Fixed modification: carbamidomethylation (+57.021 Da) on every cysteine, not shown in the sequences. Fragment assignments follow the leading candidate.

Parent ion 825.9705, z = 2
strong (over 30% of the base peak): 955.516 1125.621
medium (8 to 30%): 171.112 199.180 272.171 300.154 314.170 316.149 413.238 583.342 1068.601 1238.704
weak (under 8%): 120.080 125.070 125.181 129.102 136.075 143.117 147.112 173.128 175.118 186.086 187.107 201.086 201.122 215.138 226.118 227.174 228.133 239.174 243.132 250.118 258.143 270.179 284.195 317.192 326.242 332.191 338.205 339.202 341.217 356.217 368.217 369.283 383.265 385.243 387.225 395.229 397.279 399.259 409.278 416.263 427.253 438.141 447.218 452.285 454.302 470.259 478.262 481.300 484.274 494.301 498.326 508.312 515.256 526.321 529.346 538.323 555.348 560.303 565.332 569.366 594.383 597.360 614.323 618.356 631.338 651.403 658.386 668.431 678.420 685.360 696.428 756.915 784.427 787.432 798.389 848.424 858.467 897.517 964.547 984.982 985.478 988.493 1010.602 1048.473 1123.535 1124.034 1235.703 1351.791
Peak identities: 955.516 (y9) | 1125.621 (y11) | 300.154 (b3) | 583.342 (b6) | 413.238 (b4) | 1238.704 (y12) | 171.112 (b2) | 314.170 (int(AEL)) | 199.180 (int(LL-CO)) | 1068.601 (y10) | 427.253 (int(AELL)) | 526.321 (b5) | 696.428 (b7) | 227.174 (int(LL)) | 498.326 (a5) | 555.348 (a6) | 385.243 (a4) | 284.195 (int(LLG)) | 243.132 (int(EL)) | 175.118 (y1) | 143.117 (a2) | 201.086 (int(AE)) | 668.431 (a7) | 478.262 (y9^2+) | 317.192 (y3) | 397.279 (int(LLGL)) | 529.346 (y5) | 1351.791 (y13) | 658.386 (y6) | 565.332 (b6-H2O) | 395.229 (b4-H2O) | 356.217 (int(ELL)) | 508.312 (b5-H2O) | 858.467 (y8) | 339.202 (int(GLPA)) | 787.432 (y7) | 215.138 (int(EL-CO)) | 678.420 (b7-H2O) | 416.263 (y4) | 338.205 (int(ELL-H2O))
Top hit: VAELLGLPAEELVAAR, probability 0.99
Molecular formula: C74H127N19O23; Error: -5.3 ppm; Intensity explained: 69%; Backbone bonds with an ion: 13 of 15; Precursor neutral mass: 1649.926 Da; Order not shown by the fragments: V1-A2

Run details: The sample: organism: Synechococcus; treatment: cyanophage infection. Proteolysis was carried out with trypsin. Spectra from Q Exactive, fragmentation method HCD.